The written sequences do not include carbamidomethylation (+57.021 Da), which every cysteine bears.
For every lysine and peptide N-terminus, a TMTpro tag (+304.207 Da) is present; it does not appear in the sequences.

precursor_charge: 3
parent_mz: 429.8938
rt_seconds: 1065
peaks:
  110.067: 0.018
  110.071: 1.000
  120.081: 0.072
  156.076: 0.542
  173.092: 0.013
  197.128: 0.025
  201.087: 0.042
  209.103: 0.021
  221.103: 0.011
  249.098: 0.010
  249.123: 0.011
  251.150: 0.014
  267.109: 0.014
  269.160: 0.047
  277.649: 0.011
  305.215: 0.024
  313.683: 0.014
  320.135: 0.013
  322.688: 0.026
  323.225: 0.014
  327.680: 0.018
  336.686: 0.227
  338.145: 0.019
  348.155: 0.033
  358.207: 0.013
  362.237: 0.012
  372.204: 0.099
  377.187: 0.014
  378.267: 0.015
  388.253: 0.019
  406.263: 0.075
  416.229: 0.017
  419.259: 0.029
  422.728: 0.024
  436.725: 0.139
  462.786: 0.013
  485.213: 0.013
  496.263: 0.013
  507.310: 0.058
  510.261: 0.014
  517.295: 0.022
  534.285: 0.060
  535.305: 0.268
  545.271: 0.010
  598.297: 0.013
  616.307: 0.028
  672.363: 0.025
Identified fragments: 110.07 Imm-H, 156.08 y1, 535.31 b2, 336.69 b3(2+), 436.73 b5(2+), 372.20 b4(2+), 406.26 b1, 120.08 Imm-F, 507.31 a2, 269.16 y2, 201.09 internal AE, 348.16 internal AEF, 616.31 y5, 672.36 b3, 305.22 cleaved tag, 517.30 b2-18, 209.10 internal HA, 338.15 internal EHA, 327.68 b3-18(2+), 416.23 y3, 378.27 a1, 510.26 b6(2+), 267.11 internal EH, 377.19 y6(2+), 251.15 y2-18, 173.09 internal AE-28, 485.21 internal HAEF, 320.14 internal EHA-18, 598.30 y5-18, 249.10 internal EH-18, 545.27 y4
Interpretation: TEHAEFLH (confidence 0.99)
Mods: only the fixed ones | Formula: C52[13C]7H87N13[15N]2O17 | Backbone bonds with an ion: 7 of 7 | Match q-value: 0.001 | Source protein: Dynamin-2 (DNM2, P50570) | Protein positions: 78-85 | Taxon: Homo sapiens | Termini: one end was not made by the enzyme | Residues whose order the peaks leave open: none

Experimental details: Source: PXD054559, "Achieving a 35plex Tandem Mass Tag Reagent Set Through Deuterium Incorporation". Biological source: Homo sapiens. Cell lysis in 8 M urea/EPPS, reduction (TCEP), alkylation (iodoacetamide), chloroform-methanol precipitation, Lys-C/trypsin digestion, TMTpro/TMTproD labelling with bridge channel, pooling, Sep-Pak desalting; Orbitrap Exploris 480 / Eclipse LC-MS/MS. Sample conditions: material: cells. Digestion enzyme: trypsin. The data were collected using HCD fragmentation.